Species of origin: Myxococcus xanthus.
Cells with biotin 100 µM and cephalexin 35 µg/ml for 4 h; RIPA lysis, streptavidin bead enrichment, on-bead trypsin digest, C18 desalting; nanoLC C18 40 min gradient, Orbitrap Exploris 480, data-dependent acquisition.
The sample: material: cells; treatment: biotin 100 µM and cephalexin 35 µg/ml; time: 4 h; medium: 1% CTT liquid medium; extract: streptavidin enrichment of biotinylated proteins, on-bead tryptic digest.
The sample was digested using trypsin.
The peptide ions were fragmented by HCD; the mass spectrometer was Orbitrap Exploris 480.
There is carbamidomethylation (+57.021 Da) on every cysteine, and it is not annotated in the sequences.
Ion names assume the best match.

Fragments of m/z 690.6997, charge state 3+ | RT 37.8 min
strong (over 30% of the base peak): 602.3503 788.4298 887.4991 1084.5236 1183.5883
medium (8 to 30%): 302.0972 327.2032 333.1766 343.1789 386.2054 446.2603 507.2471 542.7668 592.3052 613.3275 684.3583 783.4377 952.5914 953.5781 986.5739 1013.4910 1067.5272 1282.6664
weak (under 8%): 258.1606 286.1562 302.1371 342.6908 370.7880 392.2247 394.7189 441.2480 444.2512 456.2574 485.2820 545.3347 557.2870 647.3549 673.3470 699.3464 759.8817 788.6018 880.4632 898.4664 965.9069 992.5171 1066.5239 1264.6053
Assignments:
VW-28 internal 258.16
VW internal 286.16
DDA internal 302.10
y3 333.18
b6^2 342.69
VWG internal 343.18
y7-17^2 386.21
b7^2 392.22
y7^2 394.72
LQQA internal 441.25
y8^2 444.25
y4 446.26
AVVW internal 456.26
y9-17^2 485.28
b9^2 507.25
b10^2 542.77
y5 545.33
b11^2 592.31
y6 602.35
b5 613.33
b6 684.36
b7 783.44
y7 788.43
b8-18 880.46
y8 887.50
b8 898.47
y9 986.57
b9 1013.49
b10-18 1066.52
b10 1084.52
b11 1183.59
b12 1282.67
Plausible peptides:
1. KDLQQAVDDAVVWGVLDAK - 99%
Mods: none
Molecular formula: C92H148N24O30
Precursor mass error: -1.0 ppm
Order not shown by the fragments: K1-Q5, D17-K19